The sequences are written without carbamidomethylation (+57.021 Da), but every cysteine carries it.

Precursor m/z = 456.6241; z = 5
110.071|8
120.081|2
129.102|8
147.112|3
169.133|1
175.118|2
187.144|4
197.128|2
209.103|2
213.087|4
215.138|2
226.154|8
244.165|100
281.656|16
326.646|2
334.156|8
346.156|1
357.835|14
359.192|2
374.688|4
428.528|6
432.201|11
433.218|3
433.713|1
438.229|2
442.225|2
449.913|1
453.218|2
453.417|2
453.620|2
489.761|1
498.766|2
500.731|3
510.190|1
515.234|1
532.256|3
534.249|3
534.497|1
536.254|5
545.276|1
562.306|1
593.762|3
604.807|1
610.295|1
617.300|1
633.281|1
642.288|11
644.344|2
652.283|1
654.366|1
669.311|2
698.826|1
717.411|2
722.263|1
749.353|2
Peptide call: KQSGMHLTLPDAHDADSGSRR, 99%
Explained intensity: 49%; Bonds covered: 12 of 20; Residues whose order the peaks leave open: K1-M5, A15-D16, S17-R20
Fragment ions: Imm-H = 110.07, b2-H2O++ = 120.08, y1 = 175.12, internal LT-CO = 187.14, internal LT-H2O = 197.13, internal AH = 209.10, internal PD = 213.09, internal LT = 215.14, y5++ = 281.66, b6-NH3++ = 326.65, y9+++ = 334.16, y10+++ = 357.84, y7++ = 374.69, y12+++ = 428.53, y8++ = 432.20, b8-H2O++ = 433.22, b8-NH3++ = 433.71, b8++ = 442.23, prec-NH3^5 = 453.22, prec-NH3^5 13C = 453.42, prec-NH3^5 13C2 = 453.62, b9-H2O++ = 489.76, b9++ = 498.77, y9++ = 500.73, b5 = 532.26, y10++ = 536.25, y5-NH3 = 545.28, y5 = 562.31, y11++ = 593.76, b11++ = 604.81, y12-H2O++ = 633.28, y12++ = 642.29, b6-NH3 = 652.28, b6 = 669.31, y13++ = 698.83, y14++ = 749.35

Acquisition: Species: Homo sapiens. Digestion enzyme: trypsin. Fragmented by HCD.